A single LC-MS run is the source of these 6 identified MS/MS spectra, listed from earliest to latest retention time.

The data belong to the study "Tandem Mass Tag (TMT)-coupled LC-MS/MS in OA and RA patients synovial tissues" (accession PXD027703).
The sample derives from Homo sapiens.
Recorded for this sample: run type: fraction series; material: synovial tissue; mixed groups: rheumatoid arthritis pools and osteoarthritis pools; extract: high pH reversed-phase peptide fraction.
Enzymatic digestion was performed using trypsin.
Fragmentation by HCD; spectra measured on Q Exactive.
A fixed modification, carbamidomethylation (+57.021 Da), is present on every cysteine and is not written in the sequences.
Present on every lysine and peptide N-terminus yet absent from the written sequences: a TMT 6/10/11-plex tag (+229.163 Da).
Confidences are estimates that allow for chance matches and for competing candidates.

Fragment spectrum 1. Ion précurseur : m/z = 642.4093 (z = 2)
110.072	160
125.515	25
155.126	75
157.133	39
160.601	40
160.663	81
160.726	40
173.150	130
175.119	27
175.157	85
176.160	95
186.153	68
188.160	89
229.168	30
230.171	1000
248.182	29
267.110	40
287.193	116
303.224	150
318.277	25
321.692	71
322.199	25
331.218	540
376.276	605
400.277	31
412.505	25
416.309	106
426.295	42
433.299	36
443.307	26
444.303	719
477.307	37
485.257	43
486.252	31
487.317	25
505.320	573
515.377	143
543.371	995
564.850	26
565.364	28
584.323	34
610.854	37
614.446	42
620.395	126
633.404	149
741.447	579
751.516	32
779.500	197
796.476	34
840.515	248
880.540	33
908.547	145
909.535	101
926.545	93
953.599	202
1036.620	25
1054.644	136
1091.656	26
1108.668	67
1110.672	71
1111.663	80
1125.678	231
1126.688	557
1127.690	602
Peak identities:
y1 +K 376.276
y2 +E 505.320
y4 +VH 741.447
y5 +V 840.515
y6 +L 953.599
y6(2+) 477.307
b1 +T 331.218
b2 +L 444.303
b3 +V 543.371
b5 +VH 779.500
b6 +E 908.547
b2-H2O 426.295
a1 303.224
a2 416.309
a3 515.377
prec-H2O(2+) 633.404
int(HE) 267.110
H immonium 110.072
whole tag 230.171
Leading candidate: TLVVHEK
Probability: 0.85

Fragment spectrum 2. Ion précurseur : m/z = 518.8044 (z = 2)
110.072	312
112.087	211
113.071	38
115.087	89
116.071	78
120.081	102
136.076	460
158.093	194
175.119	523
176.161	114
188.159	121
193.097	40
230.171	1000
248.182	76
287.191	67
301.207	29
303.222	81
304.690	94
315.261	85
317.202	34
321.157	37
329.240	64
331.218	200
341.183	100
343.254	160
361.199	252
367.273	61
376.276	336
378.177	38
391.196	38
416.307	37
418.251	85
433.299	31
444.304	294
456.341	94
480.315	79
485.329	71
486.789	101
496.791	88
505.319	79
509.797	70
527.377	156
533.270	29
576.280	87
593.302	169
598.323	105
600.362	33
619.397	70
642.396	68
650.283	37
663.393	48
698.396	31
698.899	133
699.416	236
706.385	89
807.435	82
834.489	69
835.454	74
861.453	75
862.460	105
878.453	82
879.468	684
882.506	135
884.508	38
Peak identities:
y1 +R 175.119
y5 593.302
y6 +L 706.385
b1 +T 331.218
b2 +L 444.304
b4 +PT 642.396
b5 +G 699.416
y1-NH3 158.093
y2-NH3 321.157
y3-NH3 378.177
y5-NH3 576.280
a1 303.222
a2 416.307
prec-H2O(2+) 509.797
R-NH3 immonium 112.087
Y immonium 136.076
whole tag 230.171
Leading candidate: TLPTGYR
Probability: 0.95

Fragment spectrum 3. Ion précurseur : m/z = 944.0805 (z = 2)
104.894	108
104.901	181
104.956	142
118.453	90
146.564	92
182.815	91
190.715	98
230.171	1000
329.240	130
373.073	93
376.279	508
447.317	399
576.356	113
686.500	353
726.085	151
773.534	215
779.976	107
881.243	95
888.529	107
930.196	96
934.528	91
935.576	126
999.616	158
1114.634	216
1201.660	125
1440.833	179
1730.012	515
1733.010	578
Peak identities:
y1 +K 376.279
y2 +A 447.317
y3 +E 576.356
y6 +LQA 888.529
y8 +PE 1114.634
y9 +S 1201.660
y10(2+) +K 779.976
b1 +V 329.240
b2 +K 686.500
b3 +S 773.534
b5 +PE 999.616
b9 1440.833
prec-NH3(2+) 935.576
whole tag 230.171
Leading candidate: VKSPELQAEAK
Probability: 0.99

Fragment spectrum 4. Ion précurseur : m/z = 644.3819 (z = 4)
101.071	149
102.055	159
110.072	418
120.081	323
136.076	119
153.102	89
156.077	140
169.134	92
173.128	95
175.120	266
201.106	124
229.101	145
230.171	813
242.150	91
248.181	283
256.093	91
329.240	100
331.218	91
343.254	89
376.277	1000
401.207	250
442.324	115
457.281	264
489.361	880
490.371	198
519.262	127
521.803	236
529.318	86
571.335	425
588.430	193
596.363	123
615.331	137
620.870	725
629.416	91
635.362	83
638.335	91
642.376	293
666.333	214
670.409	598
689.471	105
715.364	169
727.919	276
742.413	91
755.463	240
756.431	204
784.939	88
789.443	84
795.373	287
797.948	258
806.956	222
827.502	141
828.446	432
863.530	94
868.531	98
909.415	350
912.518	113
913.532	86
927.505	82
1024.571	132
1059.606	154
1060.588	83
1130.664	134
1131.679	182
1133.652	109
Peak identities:
y1 +K 376.277
y2 +L 489.361
y3 +V 588.430
y4 +T 689.471
b5(2+) 457.281
b6(2+) +E 521.803
b7(2+) +V 571.335
b8(2+) +V 620.870
b9(2+) +V 670.409
b10(2+) +D 727.919
b11(2+) +G 756.431
b12(2+) +T 806.956
b12-H2O(2+) 797.948
E immonium 102.055
whole tag 230.171
Leading candidate: GGKPDEVVVDGTVSSTVLK
Probability: 0.99
Probably co-isolated: SDSFENPVLQQHFR, charge 3, m/z 645.00; its peaks: y1 175.120, b3 519.262, b4 666.333, y5 715.364, b5 795.373, y6 828.446, b6 909.415, y8 1024.571

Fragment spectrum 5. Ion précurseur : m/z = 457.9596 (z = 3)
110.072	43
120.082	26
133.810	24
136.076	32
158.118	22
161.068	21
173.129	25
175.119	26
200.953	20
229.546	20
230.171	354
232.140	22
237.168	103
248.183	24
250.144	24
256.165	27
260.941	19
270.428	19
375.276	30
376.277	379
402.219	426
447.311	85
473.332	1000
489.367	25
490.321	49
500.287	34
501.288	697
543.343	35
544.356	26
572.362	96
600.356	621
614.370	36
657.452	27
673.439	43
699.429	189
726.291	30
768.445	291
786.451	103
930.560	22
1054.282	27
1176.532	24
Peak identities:
y1 +K 376.277
y2 +P 473.332
y2(2+) 237.168
y4 +SL 673.439
y8(2+) 543.343
b2 +GD 402.219
b3 +V 501.288
b4 +V 600.356
b5 +V 699.429
b6 +S 786.451
b6-H2O 768.445
a4 572.362
whole tag 230.171
Leading candidate: GDVVVSLPK
Probability: 0.99

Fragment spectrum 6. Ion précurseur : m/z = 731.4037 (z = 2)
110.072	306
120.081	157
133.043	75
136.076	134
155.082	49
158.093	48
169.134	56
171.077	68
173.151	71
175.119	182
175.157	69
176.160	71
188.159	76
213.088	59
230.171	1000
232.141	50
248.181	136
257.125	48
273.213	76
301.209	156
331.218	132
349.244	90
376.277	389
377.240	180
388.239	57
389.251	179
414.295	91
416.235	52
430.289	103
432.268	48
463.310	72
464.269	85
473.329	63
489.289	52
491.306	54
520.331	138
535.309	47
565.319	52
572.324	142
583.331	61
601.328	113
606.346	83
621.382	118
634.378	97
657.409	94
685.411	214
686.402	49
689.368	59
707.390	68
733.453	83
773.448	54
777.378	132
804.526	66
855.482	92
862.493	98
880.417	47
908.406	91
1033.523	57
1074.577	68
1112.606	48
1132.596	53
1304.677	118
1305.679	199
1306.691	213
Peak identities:
y1 +R 175.119
y2 +G 232.141
y6 689.368
b1 +A 301.209
b2 +L 414.295
b5 +VME 773.448
y1-NH3 158.093
a1 273.213
whole tag 230.171
Leading candidate: ALVMETLNEGR
Probability: 0.90